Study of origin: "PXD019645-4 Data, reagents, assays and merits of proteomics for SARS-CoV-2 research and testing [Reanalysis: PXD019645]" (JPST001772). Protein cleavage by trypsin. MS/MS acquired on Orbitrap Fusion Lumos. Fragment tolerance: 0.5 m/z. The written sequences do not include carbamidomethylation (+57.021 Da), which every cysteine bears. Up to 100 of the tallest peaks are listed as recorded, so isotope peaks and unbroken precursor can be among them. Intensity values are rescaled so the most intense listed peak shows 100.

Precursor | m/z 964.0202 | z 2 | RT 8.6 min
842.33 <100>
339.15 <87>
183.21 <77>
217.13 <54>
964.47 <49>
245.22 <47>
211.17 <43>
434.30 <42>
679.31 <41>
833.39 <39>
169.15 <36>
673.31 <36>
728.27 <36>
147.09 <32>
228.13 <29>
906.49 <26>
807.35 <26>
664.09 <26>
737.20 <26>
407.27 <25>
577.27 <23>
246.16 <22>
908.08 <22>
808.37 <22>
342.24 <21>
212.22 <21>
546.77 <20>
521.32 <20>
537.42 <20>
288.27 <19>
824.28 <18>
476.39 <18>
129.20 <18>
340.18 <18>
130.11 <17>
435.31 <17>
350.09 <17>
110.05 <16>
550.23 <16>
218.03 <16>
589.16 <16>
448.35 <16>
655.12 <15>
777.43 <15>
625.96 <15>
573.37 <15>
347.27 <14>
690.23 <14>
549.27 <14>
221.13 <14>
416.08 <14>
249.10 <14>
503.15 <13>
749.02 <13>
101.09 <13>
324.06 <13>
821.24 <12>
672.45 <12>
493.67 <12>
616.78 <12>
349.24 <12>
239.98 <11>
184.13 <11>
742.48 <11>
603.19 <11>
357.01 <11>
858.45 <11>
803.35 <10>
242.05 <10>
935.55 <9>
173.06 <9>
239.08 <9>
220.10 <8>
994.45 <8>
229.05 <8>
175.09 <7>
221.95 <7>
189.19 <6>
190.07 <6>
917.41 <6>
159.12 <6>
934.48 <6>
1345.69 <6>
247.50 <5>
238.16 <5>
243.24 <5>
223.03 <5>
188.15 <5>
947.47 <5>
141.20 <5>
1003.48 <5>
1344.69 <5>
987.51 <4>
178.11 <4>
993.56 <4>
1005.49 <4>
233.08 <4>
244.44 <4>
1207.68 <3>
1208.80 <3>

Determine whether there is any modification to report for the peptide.
No modification to report.

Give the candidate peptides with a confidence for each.
IMPIQHTLSVQSASSTVK (confidence 99%)

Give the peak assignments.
[(110.05, "Imm-H"), (147.09, "y1"), (217.13, "a2"), (228.13, "y2-H2O or b2-NH3"), (245.22, "b2"), (246.16, "y2"), (342.24, "b3"), (347.27, "y3"), (434.30, "y4"), (435.31, "y4 isotope"), (521.32, "y5"), (673.31, "y13 2+"), (679.31, "y7"), (803.35, "b7-H2O"), (807.35, "y8"), (842.33, "y16 2+"), (906.49, "y9"), (917.41, "b8-NH3"), (934.48, "b8"), (1003.48, "b9-H2O"), (1207.68, "y12"), (1344.69, "y13")]

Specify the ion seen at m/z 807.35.
It is y8 at m/z 807.35: the last 8 residues (QSASSTVK), charge 1+.

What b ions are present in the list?
b2, b3 and b8.

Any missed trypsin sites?
No site was missed.